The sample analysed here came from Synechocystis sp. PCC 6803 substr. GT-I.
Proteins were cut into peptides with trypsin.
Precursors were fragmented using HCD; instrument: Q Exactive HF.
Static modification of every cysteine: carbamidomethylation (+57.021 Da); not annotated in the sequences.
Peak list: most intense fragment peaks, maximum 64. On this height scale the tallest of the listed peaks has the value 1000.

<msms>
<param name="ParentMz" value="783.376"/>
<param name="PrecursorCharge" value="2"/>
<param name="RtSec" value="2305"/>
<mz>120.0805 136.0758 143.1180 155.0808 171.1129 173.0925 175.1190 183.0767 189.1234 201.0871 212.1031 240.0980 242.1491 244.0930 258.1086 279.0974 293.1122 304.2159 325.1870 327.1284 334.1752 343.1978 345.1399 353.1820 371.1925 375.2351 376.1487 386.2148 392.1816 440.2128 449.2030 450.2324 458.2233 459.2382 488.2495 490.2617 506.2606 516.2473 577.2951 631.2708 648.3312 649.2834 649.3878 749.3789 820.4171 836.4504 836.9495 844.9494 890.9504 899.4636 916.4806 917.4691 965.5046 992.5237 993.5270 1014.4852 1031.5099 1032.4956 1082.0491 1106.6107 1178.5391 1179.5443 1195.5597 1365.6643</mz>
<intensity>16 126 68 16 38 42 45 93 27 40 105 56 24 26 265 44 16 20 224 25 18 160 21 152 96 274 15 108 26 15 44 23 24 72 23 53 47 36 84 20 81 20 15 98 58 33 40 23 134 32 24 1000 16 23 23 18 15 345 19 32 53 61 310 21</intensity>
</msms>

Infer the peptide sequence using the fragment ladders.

For the precursor at m/z 783.376 in charge state 2+, the neutral mass is 1564.737 Da.

y ladder, read from the C-terminal end, beginning with water plus a proton (19.018):
y1 175.1190: +156.1012 = R
y3 375.2351: +200.1161 = a gap consistent with L/I + S, or T + V
y4 490.2617: +115.0266 = possibly D
y5 577.2951: +87.0334 = S
y6 648.3312: +71.0361 = A
y7 749.3789: +101.0477 = T
y8 820.4171: +71.0382 = A
y9 917.4691: +97.0520 = P
y10 1032.4956: +115.0265 = D
y11 1195.5597: +163.0641 = Y
y13 1365.6643: +170.1046 = a gap consistent with A + V, or G + L/I
Delta mass, final y ion to intact peptide (MH+): 200.08 = a gap consistent with A + E

b ladder (N-terminus first), start = proton (1.007):
b2 201.0871: +200.0798 = a gap consistent with A + E
b3 258.1086: +57.0215 = G
b4 371.1925: +113.0839 = L/I
b6 649.2834: +278.0909 = a gap consistent with D + Y, or F + M, or M + M(+15.99)

These singly charged ions give only part of the sequence: <200.0798>GLYDPATAS<115.0266><200.1161>R. Mass does not tell L from I, so L stands for either.

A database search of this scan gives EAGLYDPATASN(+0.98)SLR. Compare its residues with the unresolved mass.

- EA: calculated 200.080, observed 200.0798
- N(+0.98): calculated 115.027, observed 115.0266
- SL: calculated 200.116, observed 200.1161
Whole peptide: calculated 1564.737 Da, measured 1564.737.

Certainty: 0.99
Peak identities:
Imm-Y: 136.0758
internal GL-CO: 143.1180
internal GL: 171.1129
a2: 173.0925
y1: 175.1190
b2-H2O: 183.0767
b2: 201.0871
b3-H2O: 240.0980
internal AGL: 242.1491
b3: 258.1086
internal YD: 279.0974
internal GLY: 334.1752
a4: 343.1978
b4-H2O: 353.1820
b4: 371.1925
y3: 375.2351
internal YDP: 376.1487
internal LYD: 392.1816
internal GLYD: 449.2030
y9-H2O++: 450.2324
y9++: 459.2382
y4: 490.2617
b5-H2O: 516.2473
y5: 577.2951
b6-H2O: 631.2708
y6: 648.3312
b6: 649.2834
y7: 749.3789
y8: 820.4171
y9-H2O: 899.4636
y9: 917.4691
y10-H2O: 1014.4852
y10: 1032.4956
y11-NH3: 1178.5391
y11-NH3 isotope: 1179.5443
y11: 1195.5597
y13: 1365.6643